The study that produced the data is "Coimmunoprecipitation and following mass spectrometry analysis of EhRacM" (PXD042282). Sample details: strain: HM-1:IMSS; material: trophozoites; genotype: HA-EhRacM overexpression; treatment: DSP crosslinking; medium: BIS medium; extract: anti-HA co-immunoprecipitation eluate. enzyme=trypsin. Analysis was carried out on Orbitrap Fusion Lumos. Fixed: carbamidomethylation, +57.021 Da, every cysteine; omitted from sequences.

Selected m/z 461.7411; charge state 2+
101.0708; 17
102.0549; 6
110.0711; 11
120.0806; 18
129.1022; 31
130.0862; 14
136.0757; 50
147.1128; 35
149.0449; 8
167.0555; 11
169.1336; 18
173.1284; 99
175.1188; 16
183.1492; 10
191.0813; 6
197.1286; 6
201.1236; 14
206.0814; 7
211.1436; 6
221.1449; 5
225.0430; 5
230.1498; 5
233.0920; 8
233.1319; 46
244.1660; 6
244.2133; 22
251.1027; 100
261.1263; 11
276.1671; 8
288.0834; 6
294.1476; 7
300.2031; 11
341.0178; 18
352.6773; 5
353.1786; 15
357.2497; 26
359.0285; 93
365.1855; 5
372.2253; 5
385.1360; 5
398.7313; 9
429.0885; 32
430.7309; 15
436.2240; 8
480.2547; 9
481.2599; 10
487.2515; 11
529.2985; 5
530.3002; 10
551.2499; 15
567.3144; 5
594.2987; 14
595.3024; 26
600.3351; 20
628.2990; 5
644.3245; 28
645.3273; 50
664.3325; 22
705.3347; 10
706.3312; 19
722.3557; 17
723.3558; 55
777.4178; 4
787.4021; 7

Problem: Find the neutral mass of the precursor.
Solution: With 1.00728 as the proton mass, (m/z − 1.00728) × 2 = 921.468 Da.

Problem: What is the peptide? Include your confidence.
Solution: SIQNGFTR
Assignment confidence: 0.99

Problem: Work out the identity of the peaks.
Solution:
immonium Q	101.0708
immonium F	120.0806
a2	173.1284
y1	175.1188
b2	201.1236
y2	276.1671
y6-18^2+	352.6773
y4	480.2547
y5	594.2987
y6-17	705.3347
y6	722.3557
Likely interfering peptide: M(ox)LLDAAM(ox)K (2+), giving y1 147.1128, b2 261.1263, y2 294.1476, y3 365.1855, y4 436.2240, y5 551.2499, y6 664.3325, y7 777.4178